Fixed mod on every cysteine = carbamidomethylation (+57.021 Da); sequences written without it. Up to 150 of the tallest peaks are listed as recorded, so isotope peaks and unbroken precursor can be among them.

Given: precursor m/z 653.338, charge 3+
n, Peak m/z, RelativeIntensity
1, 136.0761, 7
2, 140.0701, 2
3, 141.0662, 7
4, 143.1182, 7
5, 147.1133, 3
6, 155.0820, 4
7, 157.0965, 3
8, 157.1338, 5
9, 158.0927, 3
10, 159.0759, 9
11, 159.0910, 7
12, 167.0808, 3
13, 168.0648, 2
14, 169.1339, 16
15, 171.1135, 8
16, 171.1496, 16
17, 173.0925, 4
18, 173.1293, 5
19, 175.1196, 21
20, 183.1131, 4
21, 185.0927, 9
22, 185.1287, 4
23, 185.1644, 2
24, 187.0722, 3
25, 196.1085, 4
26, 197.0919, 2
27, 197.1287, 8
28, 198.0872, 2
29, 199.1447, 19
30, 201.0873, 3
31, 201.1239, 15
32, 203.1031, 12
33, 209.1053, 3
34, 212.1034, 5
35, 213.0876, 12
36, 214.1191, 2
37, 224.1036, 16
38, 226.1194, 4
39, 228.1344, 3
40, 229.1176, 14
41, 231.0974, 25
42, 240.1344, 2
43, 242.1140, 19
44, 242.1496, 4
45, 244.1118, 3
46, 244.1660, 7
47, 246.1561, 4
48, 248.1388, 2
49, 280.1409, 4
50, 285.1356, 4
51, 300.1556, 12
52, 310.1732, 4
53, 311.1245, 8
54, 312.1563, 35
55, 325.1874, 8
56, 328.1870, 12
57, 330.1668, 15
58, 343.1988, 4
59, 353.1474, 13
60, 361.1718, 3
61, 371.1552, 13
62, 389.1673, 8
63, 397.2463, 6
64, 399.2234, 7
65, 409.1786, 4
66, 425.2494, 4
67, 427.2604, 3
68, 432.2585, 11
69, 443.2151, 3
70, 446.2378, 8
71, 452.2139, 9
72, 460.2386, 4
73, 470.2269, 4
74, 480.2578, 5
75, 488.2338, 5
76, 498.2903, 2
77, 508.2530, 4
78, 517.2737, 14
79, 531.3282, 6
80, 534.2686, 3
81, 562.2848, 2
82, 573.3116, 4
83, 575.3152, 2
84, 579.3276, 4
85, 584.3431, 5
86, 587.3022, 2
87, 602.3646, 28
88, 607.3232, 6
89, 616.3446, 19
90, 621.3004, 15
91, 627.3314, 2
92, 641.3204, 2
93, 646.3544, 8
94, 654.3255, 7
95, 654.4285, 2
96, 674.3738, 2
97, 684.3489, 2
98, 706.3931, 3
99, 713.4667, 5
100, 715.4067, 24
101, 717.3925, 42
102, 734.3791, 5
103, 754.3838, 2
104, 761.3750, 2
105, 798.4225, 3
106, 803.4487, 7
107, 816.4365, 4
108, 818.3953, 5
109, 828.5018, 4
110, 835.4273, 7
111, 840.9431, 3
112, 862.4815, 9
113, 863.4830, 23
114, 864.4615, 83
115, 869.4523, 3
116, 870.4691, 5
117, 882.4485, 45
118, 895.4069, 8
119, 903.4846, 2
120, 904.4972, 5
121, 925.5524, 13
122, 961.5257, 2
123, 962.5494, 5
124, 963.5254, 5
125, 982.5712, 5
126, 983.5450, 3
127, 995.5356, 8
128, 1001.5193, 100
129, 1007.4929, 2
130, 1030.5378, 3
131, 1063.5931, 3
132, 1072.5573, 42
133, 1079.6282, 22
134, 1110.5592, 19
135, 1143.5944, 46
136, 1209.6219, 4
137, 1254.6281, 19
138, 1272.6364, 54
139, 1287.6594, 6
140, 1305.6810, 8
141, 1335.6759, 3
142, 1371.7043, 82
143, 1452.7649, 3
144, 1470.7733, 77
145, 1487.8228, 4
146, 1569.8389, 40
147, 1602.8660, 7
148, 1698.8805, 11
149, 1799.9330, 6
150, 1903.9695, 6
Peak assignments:
* 175.1196 = y1 +R
* 246.1561 = y2 +A
* 432.2585 = y4 +SV
* 531.3282 = y5 +V
* 602.3646 = y6 +A
* 717.3925 = y7 +D
* 864.4615 = y8 +F
* 1001.5193 = y9 +H
* 1072.5573 = y10 +A
* 1143.5944 = y11 +A
* 1272.6364 = y12 +E
* 1371.7043 = y13 +V
* 1470.7733 = y14 +V
* 1569.8389 = y15 +V
* 1698.8805 = y16 +E
* 1799.9330 = y17 +T
* 159.0759 = b2 +GT
* 389.1673 = b4 +TE
* 488.2338 = b5 +V
* 587.3022 = b6 +V
* 158.0927 = y1-NH3
* 1254.6281 = y12-H2O
* 1452.7649 = y14-H2O
* 840.9431 = y16-H2O 2+
* 141.0662 = b2-H2O
* 242.1140 = b3-H2O
* 371.1552 = b4-H2O
* 470.2269 = b5-H2O
* 361.1718 = a4
* 460.2386 = a5
* 143.1182 = int AV-CO
* 171.1135 = int AV
* 171.1496 = int VV-CO
* 173.0925 = int EA-CO
* 185.0927 = int TT-H2O
* 187.0722 = int DA
* 199.1447 = int VV
* 201.0873 = int EA
* 201.1239 = int EV-CO
* 203.1031 = int TT
* 209.1053 = int AH
* 213.0876 = int TE-H2O
* 229.1176 = int EV
* 231.0974 = int TE
* 280.1409 = int AAH
* 285.1356 = int HF
* 300.1556 = int VEA
* 312.1563 = int TEV-H2O
* 328.1870 = int EVV
* 330.1668 = int TEV
* 399.2234 = int VVEA
Putative peptide: GTTEVVVEAAHFDAVSVAR (confidence 0.99)
Modifications: none
Cleavages seen: 16 of 18
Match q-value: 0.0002
Source protein: Phenylalanine--tRNA ligase beta subunit (pheT, A0ABY3ZAC5)
Position in protein: 347-365
Taxon: Streptomyces rimosus
Measured neutral mass: 1956.992 Da
Order not fixed by the main ion series: G1-T2, S16-V17

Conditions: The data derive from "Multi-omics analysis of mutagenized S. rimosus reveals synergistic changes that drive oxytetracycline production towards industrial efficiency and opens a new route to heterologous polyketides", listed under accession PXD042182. The sample is from Streptomyces rimosus subsp. rimosus. Conditions of this sample: material: cells. Digestion was done with trypsin. MS used: Q Exactive HF. Note that fragments of known charge are reported as if singly charged.